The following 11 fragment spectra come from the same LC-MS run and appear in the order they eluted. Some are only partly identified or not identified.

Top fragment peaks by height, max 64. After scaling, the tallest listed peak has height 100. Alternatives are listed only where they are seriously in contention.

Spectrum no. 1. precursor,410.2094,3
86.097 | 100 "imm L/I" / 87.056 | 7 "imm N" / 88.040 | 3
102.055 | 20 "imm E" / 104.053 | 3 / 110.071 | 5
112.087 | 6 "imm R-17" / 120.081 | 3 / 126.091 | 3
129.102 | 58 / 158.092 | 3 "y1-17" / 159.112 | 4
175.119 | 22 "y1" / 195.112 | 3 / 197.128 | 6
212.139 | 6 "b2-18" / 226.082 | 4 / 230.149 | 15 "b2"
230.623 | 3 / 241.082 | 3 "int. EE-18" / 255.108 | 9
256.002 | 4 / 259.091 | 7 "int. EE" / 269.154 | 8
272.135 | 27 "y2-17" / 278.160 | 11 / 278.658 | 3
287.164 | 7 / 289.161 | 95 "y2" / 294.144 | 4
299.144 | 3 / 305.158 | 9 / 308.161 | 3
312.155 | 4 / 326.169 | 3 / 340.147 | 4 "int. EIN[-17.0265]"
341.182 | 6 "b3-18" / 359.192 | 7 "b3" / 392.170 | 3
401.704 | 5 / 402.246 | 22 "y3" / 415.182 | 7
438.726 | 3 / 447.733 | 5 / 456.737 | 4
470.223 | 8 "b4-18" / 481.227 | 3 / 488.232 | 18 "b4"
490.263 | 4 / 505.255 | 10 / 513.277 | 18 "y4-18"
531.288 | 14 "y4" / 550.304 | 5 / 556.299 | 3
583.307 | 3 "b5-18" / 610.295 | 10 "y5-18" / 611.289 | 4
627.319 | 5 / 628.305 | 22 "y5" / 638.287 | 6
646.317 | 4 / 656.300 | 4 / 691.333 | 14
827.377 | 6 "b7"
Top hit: TKEEIN[-17.0265]ELNR (medium)

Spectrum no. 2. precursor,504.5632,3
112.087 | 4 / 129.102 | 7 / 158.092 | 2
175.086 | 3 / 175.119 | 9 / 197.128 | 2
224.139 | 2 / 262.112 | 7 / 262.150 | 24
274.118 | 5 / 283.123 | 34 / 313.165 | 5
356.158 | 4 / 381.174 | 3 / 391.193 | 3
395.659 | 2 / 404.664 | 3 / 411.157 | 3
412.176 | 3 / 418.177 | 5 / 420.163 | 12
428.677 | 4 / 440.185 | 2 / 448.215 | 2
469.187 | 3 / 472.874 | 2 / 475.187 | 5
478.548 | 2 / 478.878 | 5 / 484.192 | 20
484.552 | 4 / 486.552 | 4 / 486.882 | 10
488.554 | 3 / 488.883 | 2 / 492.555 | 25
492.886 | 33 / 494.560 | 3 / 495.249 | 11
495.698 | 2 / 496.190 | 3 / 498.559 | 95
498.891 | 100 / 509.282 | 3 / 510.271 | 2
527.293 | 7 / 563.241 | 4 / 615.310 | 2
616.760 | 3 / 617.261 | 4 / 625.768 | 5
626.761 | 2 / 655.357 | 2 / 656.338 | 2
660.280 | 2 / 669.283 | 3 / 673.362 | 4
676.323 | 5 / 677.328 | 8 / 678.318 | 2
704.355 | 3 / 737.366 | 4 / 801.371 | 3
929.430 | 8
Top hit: not identified

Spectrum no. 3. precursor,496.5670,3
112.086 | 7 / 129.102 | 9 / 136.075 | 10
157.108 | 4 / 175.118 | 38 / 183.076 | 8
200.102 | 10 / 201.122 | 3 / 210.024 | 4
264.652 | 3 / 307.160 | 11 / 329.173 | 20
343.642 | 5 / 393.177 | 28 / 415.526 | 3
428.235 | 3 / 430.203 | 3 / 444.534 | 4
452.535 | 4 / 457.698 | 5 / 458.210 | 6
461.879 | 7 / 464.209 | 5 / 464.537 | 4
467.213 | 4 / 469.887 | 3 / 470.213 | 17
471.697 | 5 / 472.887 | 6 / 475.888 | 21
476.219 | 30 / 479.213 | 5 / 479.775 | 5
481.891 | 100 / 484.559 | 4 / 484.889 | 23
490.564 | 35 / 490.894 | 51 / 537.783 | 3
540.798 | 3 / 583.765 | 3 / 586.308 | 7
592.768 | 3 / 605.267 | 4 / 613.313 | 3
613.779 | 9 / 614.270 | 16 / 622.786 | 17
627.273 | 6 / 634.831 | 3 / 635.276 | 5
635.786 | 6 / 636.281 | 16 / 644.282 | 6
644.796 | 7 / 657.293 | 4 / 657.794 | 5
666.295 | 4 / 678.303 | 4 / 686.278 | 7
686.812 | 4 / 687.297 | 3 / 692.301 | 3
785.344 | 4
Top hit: unidentified

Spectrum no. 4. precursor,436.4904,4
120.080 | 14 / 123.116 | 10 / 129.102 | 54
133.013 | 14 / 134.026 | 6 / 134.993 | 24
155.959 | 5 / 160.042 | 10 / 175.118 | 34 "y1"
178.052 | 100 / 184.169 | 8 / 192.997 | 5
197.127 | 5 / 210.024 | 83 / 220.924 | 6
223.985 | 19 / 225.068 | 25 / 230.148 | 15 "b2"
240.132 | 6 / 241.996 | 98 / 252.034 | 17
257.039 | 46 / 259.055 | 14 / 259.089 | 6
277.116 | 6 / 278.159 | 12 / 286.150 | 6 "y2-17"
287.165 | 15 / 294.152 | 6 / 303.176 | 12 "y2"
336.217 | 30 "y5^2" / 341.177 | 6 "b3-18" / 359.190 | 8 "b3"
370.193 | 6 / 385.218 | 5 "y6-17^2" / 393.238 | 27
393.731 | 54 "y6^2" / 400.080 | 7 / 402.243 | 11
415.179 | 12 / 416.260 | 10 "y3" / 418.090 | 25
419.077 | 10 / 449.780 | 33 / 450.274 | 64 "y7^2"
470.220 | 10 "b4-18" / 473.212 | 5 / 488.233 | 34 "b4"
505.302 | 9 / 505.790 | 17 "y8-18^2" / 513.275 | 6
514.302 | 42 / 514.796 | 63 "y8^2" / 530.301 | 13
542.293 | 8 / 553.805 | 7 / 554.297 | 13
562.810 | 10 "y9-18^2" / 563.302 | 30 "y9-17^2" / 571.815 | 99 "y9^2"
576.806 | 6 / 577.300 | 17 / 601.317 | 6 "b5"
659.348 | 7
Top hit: TKEEINELN[+0.9840]RVIQR (medium); alternatively TKEEIN[+0.9840]ELNRVIQR (very low)
Too few site-determining ions to place the modification firmly.

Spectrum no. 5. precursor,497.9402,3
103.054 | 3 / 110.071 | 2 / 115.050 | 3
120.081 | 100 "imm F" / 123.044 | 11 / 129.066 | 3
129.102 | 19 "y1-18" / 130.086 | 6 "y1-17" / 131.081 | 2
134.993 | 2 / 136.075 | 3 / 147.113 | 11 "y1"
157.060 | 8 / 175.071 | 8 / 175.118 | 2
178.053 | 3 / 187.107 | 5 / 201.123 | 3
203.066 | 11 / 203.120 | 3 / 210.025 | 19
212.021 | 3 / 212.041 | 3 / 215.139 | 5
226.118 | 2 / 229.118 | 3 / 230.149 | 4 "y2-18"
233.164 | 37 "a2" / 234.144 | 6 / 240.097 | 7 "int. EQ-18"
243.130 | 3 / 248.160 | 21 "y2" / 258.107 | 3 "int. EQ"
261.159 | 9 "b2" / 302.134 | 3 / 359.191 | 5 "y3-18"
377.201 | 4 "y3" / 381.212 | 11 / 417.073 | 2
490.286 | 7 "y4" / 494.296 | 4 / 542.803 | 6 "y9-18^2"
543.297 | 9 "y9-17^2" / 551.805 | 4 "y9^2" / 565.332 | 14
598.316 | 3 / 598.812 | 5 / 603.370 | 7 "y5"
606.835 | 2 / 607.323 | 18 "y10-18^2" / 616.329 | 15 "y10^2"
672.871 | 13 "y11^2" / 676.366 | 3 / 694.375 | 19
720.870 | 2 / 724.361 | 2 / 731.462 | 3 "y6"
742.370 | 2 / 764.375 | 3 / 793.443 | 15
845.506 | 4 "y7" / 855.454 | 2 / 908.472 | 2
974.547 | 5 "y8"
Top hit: FLEQQ[+0.9840]NKLLETK (fairly high); alternatively FLEQQN[+0.9840]KLLETK (very low)
Too few site-determining ions to place the modification firmly.

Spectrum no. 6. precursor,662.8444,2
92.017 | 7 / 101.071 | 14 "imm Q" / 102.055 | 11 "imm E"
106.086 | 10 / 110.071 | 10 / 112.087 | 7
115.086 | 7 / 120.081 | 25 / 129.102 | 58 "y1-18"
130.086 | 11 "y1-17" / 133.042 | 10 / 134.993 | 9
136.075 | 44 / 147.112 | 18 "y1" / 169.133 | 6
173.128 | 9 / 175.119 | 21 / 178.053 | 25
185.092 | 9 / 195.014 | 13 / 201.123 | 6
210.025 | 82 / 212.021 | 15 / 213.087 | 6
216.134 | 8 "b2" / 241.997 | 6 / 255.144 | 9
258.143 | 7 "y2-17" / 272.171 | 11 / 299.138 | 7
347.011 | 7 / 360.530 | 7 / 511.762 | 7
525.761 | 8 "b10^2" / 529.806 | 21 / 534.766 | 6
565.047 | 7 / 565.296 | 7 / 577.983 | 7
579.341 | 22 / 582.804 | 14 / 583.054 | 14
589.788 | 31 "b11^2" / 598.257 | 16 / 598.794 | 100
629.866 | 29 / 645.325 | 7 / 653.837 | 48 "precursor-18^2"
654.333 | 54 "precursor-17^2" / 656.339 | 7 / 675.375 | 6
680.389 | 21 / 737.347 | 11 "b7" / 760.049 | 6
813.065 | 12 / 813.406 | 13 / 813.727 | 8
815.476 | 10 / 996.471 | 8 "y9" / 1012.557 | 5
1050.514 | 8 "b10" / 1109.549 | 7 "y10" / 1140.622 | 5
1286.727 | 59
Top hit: SKLAGLEEALQK plus a calcium ion in place of two protons (+37.947 Da), site not determined (low)

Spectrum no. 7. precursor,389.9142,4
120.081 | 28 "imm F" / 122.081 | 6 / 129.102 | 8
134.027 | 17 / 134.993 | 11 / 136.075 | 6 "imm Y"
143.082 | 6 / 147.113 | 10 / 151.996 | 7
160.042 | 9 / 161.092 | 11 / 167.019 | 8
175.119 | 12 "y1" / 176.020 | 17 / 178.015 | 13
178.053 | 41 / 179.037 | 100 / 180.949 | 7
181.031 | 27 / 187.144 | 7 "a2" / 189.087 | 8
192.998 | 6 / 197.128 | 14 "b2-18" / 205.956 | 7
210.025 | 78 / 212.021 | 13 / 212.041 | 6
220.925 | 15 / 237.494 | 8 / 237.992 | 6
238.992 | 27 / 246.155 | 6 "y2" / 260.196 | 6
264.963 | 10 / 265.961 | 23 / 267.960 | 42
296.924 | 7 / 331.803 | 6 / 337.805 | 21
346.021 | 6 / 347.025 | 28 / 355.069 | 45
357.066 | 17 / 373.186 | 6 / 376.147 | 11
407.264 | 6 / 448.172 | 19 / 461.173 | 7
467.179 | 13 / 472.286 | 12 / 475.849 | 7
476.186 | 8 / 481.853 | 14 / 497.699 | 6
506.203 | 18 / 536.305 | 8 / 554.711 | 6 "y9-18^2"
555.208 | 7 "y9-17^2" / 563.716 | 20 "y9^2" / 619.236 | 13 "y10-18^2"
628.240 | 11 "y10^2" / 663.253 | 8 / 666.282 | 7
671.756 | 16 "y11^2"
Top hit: LTSEDSAVYFC[+57.0215]AR with a calcium ion in place of two protons (+37.947 Da) (unlocalised) (very low)

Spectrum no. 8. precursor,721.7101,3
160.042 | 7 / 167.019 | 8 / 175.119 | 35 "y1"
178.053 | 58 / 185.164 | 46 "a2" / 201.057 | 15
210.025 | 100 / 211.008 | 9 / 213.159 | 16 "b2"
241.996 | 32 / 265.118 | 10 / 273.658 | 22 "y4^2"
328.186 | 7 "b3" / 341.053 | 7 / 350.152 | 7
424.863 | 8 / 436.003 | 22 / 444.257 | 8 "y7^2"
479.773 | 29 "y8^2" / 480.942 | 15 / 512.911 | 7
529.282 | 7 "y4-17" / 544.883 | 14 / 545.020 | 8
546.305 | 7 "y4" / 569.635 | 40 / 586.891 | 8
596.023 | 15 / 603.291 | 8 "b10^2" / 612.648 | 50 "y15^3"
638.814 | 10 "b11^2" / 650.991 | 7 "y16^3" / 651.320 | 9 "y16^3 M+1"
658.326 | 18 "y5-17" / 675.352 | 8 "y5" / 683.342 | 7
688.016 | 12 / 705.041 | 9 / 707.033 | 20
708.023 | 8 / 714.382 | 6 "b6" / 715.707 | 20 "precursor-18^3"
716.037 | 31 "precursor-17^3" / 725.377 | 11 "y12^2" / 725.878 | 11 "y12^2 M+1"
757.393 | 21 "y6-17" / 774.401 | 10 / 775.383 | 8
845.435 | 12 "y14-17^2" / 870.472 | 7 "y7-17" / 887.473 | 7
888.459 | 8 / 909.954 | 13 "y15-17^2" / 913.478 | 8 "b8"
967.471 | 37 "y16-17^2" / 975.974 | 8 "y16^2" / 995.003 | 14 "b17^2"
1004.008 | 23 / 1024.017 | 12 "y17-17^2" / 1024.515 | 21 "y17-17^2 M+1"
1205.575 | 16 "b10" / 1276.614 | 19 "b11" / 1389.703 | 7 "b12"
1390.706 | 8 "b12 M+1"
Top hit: VLN[+0.9840]ETRAQYEALVETNRR (high)

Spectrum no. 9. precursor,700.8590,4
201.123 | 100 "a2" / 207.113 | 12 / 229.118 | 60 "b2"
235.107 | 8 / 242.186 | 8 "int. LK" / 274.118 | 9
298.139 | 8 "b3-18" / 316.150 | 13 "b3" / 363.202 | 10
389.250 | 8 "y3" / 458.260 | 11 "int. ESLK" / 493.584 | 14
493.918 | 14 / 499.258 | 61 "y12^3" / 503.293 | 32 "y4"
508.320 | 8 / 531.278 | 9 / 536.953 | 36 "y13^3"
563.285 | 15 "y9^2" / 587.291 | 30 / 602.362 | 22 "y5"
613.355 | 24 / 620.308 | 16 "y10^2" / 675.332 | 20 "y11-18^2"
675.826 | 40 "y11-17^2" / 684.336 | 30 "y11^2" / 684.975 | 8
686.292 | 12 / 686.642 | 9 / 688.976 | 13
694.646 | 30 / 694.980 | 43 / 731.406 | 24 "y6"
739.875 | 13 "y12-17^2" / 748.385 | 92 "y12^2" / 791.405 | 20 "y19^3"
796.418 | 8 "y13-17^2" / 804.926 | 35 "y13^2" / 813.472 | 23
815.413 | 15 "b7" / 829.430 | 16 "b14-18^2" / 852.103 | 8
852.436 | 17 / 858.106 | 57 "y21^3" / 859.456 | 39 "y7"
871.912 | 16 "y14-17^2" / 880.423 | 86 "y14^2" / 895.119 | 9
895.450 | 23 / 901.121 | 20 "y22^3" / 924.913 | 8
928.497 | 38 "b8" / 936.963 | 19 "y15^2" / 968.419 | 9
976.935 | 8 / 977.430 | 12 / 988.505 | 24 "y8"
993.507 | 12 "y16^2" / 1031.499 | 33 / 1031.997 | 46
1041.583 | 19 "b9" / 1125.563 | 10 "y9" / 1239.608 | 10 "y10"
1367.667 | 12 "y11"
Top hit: VESLKEELIC[+47.9847]LKQNHEQEVNTLR (low); alternatively VESLKEELLC[+47.9847]LKQNHEQEVNTLR (low)
I/L variants: identical fragment masses.

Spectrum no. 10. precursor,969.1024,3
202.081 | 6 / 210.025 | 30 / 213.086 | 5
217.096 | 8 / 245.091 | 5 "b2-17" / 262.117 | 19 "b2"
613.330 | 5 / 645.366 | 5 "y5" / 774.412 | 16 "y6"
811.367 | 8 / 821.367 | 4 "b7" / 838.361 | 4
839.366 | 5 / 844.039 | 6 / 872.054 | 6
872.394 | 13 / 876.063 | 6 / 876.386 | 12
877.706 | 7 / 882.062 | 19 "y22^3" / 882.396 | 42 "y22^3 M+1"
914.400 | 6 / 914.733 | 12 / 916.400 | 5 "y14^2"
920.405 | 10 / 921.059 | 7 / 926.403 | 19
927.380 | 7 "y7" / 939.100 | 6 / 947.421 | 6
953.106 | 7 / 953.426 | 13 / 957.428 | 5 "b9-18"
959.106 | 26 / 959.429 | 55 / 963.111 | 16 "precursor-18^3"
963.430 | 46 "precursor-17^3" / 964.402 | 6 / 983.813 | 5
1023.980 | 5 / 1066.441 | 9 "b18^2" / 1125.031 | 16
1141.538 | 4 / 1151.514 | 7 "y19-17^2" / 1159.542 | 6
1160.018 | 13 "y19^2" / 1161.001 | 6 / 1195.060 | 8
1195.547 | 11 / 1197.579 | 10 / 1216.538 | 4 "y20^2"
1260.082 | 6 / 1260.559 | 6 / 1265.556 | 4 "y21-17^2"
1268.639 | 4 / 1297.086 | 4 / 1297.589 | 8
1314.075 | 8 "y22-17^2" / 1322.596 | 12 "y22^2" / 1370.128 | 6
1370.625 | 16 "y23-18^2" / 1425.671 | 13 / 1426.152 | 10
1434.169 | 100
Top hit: FNPDIFSPGVRFPESC[+57.0215]QDEVRDQK with a calcium ion in place of two protons (+37.947 Da); the site is not settled (low)

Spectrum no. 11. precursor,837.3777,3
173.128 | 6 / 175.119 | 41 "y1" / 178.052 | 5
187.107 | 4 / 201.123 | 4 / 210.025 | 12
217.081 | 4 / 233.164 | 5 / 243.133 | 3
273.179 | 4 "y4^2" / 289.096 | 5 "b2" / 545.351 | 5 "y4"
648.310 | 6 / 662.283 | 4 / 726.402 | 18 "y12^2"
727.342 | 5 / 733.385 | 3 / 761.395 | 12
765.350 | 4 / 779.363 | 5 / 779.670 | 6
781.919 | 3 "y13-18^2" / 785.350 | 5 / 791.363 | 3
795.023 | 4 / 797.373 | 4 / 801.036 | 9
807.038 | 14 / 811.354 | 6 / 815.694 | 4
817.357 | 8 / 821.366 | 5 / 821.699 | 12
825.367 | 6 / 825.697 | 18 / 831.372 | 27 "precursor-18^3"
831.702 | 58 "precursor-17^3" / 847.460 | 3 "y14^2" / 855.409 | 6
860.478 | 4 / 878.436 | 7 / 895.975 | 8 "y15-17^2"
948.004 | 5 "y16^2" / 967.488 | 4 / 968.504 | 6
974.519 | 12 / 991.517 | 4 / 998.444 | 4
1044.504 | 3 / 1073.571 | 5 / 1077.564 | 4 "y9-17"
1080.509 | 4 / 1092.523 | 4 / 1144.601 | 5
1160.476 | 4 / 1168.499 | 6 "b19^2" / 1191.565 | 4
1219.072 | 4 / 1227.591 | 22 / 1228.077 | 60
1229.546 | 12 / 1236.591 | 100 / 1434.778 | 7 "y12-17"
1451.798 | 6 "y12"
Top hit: QC[+57.0215]C[+57.0215]ESNLEPLFSGYIETLRR with a potassium ion in place of a proton (+37.956 Da) (unlocalised) (low)

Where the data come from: Organisms in this study: Homo sapiens and Mus musculus. Enzyme used for proteolysis: trypsin. For these measurements the instrument was Q Exactive.